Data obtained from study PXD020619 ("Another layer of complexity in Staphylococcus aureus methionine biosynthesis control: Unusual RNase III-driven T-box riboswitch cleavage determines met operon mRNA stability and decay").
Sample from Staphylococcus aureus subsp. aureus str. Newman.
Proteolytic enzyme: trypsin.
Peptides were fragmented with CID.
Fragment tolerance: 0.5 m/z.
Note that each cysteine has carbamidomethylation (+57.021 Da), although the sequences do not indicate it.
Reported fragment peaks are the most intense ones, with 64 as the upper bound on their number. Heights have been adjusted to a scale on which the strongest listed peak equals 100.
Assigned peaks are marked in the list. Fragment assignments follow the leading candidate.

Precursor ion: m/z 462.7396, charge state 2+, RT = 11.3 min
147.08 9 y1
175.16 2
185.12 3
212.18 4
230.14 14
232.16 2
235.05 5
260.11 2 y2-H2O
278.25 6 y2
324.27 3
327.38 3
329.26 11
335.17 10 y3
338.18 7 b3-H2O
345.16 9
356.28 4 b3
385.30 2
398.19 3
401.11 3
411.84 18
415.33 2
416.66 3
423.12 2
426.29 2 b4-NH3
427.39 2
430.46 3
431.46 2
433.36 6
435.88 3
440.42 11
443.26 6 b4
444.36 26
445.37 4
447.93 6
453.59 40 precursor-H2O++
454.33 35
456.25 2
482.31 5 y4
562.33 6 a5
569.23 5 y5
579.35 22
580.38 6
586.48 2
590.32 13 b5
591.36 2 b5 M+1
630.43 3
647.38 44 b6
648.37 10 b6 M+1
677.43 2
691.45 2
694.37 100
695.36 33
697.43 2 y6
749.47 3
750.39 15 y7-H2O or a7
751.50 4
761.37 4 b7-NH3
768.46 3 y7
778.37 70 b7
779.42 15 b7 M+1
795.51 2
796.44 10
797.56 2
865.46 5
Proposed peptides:
1. RAQSFGMK [very strong, 99%]
Mods: none
Monoisotopic mass: 923.4647 Da
Precursor mass error: -0.1 ppm
Share of listed intensity explained: 42%
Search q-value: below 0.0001
Protein match: D-3-phosphoglycerate dehydrogenase (serA, A0A0H3KDB7)
Observed mass: 923.465 Da